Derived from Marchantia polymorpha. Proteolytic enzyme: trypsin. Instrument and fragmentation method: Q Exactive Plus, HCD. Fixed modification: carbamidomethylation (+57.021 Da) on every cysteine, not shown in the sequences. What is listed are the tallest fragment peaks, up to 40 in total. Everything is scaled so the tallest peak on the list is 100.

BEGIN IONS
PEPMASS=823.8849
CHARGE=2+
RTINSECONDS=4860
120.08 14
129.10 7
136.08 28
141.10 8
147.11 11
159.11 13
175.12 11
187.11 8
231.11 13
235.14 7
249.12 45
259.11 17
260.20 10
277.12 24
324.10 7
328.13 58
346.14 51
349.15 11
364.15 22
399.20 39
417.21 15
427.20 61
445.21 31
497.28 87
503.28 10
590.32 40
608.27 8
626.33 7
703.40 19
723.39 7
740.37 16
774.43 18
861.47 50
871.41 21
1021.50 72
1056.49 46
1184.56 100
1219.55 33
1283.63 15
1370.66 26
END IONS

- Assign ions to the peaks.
  y1	147.11
y2	260.20
y4	503.28
y6	703.40
y7	774.43
y8	861.47
y9	1021.50
y10	1184.56
y11	1283.63
y12	1370.66
b2	277.12
b3	364.15
y1-H2O	129.10
b2-H2O	259.11
b3-H2O	346.14
b4-H2O	445.21
b5-H2O	608.27
a2	249.12
internal SV-CO	159.11
internal SV	187.11
internal YC	324.10
F immonium	120.08
Y immonium	136.08

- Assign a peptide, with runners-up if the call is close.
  {"EFSVYCSAISNELK": 0.90}